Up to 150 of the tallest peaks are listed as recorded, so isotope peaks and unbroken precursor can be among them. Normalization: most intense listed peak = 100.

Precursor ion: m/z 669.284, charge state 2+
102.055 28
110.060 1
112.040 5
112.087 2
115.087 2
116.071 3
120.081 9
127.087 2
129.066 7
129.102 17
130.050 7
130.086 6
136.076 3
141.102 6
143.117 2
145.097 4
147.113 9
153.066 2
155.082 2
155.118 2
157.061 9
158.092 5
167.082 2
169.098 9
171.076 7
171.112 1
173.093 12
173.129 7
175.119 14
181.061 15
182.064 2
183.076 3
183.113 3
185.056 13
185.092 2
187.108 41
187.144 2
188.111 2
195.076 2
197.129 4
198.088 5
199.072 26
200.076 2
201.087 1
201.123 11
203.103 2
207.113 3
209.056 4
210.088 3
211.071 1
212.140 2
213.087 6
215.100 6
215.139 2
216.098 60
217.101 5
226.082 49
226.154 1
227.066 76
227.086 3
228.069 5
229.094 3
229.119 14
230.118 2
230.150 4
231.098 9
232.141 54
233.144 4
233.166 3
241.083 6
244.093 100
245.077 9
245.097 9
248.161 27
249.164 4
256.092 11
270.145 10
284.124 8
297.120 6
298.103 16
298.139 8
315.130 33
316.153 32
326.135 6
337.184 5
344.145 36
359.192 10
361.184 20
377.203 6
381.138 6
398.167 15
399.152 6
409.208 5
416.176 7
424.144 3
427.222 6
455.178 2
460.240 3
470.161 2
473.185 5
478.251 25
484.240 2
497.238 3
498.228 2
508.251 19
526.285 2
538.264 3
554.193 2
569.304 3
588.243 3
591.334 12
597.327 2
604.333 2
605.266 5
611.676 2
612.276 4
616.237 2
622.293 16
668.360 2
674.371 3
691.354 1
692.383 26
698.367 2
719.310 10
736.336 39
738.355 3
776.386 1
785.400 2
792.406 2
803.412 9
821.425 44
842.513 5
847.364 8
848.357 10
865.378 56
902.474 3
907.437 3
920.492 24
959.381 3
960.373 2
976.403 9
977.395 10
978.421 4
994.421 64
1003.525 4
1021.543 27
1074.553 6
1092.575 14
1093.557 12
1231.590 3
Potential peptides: {"[Acetyl]-SDVEENNFEGR": 0.99}
Mods: acetylation on the N-terminus | Elemental formula: C54H80N16O24 | Calculated monoisotopic mass: 1336.5531 Da | Observed mass: 1336.553 Da | Residues the ladder does not order: none
Ions assigned:
- 227.066: b2-H2O
- 994.421: y8
- 865.378: y7
- 232.141: y2
- 736.336: y6
- 344.145: b3
- 316.153: a3
- 102.055: a1
- 361.184: y3
- 508.251: y4
- 622.293: y5
- 175.119: y1
- 848.357: y7-NH3
- 719.310: y6-NH3
- 245.077: b2
- 976.403: y8-H2O
- 120.081: imm(F)
- 847.364: y7-H2O
- 130.050: b1
- 326.135: b3-H2O
- 228.069: b2-H2O isotope
- 605.266: y5-NH3
- 158.092: y1-NH3
- 473.185: b4
- 233.144: y2 isotope
- 959.381: b8-H2O
- 455.178: b4-H2O
- 112.087: imm(R-NH3)

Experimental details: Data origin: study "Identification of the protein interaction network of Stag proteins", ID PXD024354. Species: Homo sapiens. Experimental condition: strain: HCT116 RAD21-mAID-mClover OsTIR1; material: chromatin-bound protein immunoprecipitate. The protease here was trypsin. The mass spectrometer was Q Exactive. Fragment peaks have been charge-reduced to 1+ wherever their charge could be determined.